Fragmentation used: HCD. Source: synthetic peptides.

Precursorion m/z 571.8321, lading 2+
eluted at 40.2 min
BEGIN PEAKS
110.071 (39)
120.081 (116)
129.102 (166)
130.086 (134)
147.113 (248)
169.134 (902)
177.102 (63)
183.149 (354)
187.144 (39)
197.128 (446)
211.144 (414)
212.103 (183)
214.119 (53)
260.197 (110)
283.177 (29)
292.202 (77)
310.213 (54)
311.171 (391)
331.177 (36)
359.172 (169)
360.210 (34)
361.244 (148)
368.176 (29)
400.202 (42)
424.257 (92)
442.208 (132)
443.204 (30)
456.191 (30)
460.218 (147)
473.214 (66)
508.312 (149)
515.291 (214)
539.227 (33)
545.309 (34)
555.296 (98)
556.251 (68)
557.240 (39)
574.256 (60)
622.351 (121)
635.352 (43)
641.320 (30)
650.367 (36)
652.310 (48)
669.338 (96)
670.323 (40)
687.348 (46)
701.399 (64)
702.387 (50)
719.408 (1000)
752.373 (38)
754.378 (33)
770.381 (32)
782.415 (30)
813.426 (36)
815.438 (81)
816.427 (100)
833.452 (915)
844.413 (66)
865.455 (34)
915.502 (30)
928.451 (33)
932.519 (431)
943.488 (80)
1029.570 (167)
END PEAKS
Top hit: LPVNPNFTLK
Estimated confidence: very high, 99%
Alternative assignments: none close
Modified residues: none; Chemical formula: C54H87N13O14; Monoisotopic mass: 1141.6495 Da
Explained peaks: 147.113 y1, 260.197 y2, 361.244 y3, 508.312 y4, 622.351 y5, 719.408 y6, 360.210 y6²⁺, 833.452 y7, 932.519 y8, 1029.570 y9, 515.291 y9²⁺, 211.144 b2, 310.213 b3, 424.257 b4, 635.352 b6, 782.415 b7, 129.102 y1-H2O, 130.086 y1-NH3, 701.399 y6-H2O, 702.387 y6-NH3, 815.438 y7-H2O, 816.427 y7-NH3, 915.502 y8-NH3, 292.202 b3-H2O, 865.455 b8-H2O, 183.149 a2, 169.134 PV-CO internal, 197.128 PV internal, 212.103 NP internal, 214.119 VN internal, 311.171 PVN internal, 359.172 PNF internal, 460.218 PNFT internal, 473.214 NPNF internal, 669.338 PVNPNF internal, 120.081 Imm-F